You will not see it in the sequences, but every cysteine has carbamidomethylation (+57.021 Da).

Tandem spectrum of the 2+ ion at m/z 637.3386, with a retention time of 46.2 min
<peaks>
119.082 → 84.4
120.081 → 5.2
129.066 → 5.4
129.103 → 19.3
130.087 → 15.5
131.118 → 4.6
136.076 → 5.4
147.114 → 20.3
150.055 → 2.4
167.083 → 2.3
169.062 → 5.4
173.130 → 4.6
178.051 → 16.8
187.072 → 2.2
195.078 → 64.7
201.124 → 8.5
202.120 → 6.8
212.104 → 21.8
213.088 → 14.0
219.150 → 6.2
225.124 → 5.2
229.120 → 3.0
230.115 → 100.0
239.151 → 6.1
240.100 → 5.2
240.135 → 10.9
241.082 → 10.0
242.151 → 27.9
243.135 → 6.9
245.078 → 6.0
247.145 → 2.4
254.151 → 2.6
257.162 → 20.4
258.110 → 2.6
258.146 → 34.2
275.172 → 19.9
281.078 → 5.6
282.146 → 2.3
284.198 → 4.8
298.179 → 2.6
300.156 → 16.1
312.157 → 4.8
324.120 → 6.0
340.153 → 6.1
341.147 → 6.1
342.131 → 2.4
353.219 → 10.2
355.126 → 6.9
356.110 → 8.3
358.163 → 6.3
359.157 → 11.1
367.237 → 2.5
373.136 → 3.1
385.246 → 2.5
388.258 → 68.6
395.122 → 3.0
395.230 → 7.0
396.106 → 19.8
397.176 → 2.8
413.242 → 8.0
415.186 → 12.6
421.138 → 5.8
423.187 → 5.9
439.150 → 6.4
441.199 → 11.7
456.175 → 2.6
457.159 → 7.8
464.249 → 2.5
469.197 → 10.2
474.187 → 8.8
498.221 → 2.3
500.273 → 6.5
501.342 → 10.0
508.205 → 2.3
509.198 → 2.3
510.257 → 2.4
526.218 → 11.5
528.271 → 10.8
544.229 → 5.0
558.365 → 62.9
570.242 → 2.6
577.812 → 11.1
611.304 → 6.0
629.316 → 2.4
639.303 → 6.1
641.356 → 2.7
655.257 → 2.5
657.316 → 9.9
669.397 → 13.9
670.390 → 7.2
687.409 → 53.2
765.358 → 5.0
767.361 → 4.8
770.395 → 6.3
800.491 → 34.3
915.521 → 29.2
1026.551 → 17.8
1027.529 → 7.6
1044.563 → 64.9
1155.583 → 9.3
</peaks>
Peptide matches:
#1 TQEDIEGILQK, probability 0.99
Formula: C54H92N14O21; Calculated mass: 1272.6561 Da; Error: +5.1 ppm; Share of listed intensity explained: 64%; Bonds covered: 9 of 10; Taxon: Homo sapiens; Neutral mass: 1272.663 Da
Labelled peaks: 230.115: b2 | 388.258: y3 | 1044.563: y9 | 558.365: y5 | 687.409: y6 | 800.491: y7 | 258.146: y2-NH3 | 915.521: y8 | 242.151: internal-LQ | 212.104: b2-H2O | 257.162: y2-H2O | 147.114: y1 | 275.172: y2 | 129.103: y1-H2O | 1026.551: y9-H2O | 300.156: internal-IEG | 130.087: y1-NH3 | 213.088: b2-NH3 | 669.397: y6-H2O | 415.186: internal-DIEG | 577.812: y10-H2O²⁺ | 359.157: b3 | 501.342: y4 | 474.187: b4 | 201.124: internal-DI-CO | 413.242: internal-IEGI | 457.159: b4-NH3 | 1027.529: y9-NH3 | 243.135: internal-IE | 355.126: internal-QED-H2O | 202.120: a2 | 358.163: internal-EDI | 340.153: internal-EDI-H2O | 341.147: b3-H2O | 245.078: internal-ED | 169.062: internal-EG-H2O | 225.124: internal-IE-H2O | 240.100: internal-QE-H2O | 284.198: internal-GIL | 373.136: internal-QED | 229.120: internal-DI | 456.175: b4-H2O | 258.110: internal-QE | 570.242: b5-NH3 | 342.131: b3-NH3 | 282.146: internal-IEG-H2O | 187.072: internal-EG

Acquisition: The material is from Homo sapiens. Acquired with HCD fragmentation.